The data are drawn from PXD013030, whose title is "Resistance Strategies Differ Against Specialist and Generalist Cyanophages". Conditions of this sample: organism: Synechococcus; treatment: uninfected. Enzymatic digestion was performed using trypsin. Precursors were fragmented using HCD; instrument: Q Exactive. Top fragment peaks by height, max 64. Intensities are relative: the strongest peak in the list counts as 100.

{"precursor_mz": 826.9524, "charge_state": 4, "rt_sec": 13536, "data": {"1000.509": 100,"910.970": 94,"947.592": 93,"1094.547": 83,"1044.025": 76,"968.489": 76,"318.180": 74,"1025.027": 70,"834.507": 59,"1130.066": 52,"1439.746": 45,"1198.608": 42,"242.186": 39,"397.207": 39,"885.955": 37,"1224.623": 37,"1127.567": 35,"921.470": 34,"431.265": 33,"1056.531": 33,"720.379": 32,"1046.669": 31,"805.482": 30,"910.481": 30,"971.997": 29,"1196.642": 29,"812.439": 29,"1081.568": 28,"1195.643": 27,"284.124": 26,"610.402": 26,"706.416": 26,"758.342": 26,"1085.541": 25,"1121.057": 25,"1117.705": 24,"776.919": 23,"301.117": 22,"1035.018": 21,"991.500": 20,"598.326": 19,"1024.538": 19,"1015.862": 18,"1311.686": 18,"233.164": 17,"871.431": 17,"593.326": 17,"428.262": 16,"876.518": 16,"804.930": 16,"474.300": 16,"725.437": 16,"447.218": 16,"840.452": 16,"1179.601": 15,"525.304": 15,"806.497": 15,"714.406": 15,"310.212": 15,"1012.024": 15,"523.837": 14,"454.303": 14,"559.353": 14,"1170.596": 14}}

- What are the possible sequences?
  IKPGEIPVLVATSGTAM(ox)AIGALAASEDDRPPLK
How sure: 0.99

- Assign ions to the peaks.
  1000.509 [y20++] | 947.592 [b9] | 1094.547 [y22++] | 1044.025 [y21++] | 834.507 [b8] | 1130.066 [y23++] | 1439.746 [y14] | 1198.608 [y11] | 242.186 [b2] | 397.207 [int PGEI] | 885.955 [y17++] | 1127.567 [y10] | 921.470 [y18++] | 1056.531 [y9] | 720.379 [y14++] | 1046.669 [b10] | 971.997 [y19++] | 812.439 [y16++] | 284.124 [int PGE] | 610.402 [y5] | 1085.541 [y22-H2O++] | 1121.057 [y23-H2O++] | 1117.705 [b11] | 776.919 [y15++] | 1035.018 [y21-H2O++] | 991.500 [y20-H2O++] | 1015.862 [b31+++] | 1311.686 [y12] | 593.326 [int PGEIPV] | 474.300 [b9++] | 725.437 [y6] | 840.452 [y7] | 1179.601 [y24++] | 525.304 [b5] | 310.212 [int IPV] | 1012.024 [y21-CH4SO++] | 523.837 [b10++] | 454.303 [y4] | 559.353 [b11++] | 1170.596 [y24-H2O++]

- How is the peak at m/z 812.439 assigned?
  The peak at m/z 812.439 comes from y16++, that is, the last 16 residues (AIGALAASEDDRPPLK), charge 2+.

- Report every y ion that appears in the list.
  y4, y5, y6, y7, y9, y10, y11, y12, y14, y15, y16, y17, y18, y19, y20, y21, y22, y23 and y24.